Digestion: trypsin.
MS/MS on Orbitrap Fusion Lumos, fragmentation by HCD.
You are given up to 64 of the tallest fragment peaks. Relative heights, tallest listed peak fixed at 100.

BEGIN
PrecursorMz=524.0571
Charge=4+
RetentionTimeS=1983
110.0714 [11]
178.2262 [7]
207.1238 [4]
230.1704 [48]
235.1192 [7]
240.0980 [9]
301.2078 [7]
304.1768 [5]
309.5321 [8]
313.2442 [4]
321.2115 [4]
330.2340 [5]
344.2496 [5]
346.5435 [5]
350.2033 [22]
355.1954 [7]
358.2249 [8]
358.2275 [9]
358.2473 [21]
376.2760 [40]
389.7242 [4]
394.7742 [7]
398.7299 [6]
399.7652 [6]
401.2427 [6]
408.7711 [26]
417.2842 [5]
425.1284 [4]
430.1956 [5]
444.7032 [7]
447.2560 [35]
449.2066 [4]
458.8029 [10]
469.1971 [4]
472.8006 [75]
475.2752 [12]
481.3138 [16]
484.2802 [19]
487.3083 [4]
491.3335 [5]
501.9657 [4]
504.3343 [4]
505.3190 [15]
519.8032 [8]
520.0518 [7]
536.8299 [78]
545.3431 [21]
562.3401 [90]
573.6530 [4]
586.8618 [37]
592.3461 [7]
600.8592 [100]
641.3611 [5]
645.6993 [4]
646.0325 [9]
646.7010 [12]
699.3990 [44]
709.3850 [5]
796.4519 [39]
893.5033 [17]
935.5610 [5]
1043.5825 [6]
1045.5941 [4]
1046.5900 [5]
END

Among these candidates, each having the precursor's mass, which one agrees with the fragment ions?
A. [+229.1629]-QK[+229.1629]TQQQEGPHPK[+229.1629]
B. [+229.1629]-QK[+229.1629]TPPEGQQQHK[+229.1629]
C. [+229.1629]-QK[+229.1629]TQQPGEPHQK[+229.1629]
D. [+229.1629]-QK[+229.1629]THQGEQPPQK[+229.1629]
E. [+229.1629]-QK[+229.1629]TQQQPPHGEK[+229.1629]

Pick E, [+229.1629]-QK[+229.1629]TQQQPPHGEK[+229.1629].

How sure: 0.99
Fragment matches: 110.07 imm H, 207.12 PH-CO internal, 230.17 intact tag, 235.12 PH internal, 330.23 a1, 350.20 y4^2, 358.23 b1, 358.25 b2^2, 376.28 y1, 389.72 y5-H2O^2, 398.73 y5^2, 399.77 b3-H2O^2, 408.77 b3^2, 447.26 y6^2, 472.80 b4^2, 487.31 y2-H2O, 505.32 y2, 519.80 prec-NH3^4, 520.05 prec-NH3^4 iso1, 536.83 b5^2, 562.34 y3, 592.35 b6-NH3^2, 600.86 b6^2, 699.40 y4, 796.45 y5, 893.50 y6